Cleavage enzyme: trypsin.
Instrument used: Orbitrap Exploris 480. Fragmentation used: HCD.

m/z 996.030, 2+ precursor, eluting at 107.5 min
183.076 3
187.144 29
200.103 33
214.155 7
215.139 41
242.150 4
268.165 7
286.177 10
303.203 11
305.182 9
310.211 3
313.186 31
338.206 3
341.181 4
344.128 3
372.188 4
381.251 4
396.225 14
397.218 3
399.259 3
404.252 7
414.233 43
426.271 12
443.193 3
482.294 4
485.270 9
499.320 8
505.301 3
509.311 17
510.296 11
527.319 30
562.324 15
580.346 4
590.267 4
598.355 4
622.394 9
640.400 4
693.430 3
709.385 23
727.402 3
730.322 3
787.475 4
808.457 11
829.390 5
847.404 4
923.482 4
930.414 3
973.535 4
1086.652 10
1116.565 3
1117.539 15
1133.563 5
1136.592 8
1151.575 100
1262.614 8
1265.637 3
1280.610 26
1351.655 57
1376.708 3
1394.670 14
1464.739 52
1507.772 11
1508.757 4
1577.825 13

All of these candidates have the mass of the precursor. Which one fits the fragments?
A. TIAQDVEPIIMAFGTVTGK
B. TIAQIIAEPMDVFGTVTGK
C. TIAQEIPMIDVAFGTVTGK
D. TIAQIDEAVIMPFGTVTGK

Chosen: B (TIAQIIAEPMDVFGTVTGK). Match counts for b and y ions: 9 for A, 17 for B, 9 for C and 11 for D.

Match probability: 0.99
Ion assignments: 187.144 [a2]; 200.103 [internal-AQ]; 214.155 [internal-QI-CO]; 215.139 [b2]; 242.150 [internal-QI]; 268.165 [b3-H2O]; 286.177 [b3]; 305.182 [y3]; 313.186 [internal-IAQ]; 344.128 [internal-PMD]; 396.225 [b4-H2O]; 404.252 [y4]; 414.233 [b4]; 426.271 [internal-IAQI]; 443.193 [internal-PMDV]; 499.320 [a5]; 505.301 [y5]; 509.311 [b5-H2O]; 510.296 [b5-NH3]; 527.319 [b5]; 562.324 [y6]; 590.267 [internal-PMDVF]; 622.394 [b6-H2O]; 640.400 [b6]; 693.430 [b7-H2O]; 709.385 [y7]; 808.457 [y8]; 923.482 [y9]; 1133.563 [y11-H2O]; 1151.575 [y11]; 1262.614 [y12-H2O]; 1265.637 [b12-NH3]; 1280.610 [y12]; 1351.655 [y13]; 1464.739 [y14]; 1577.825 [y15]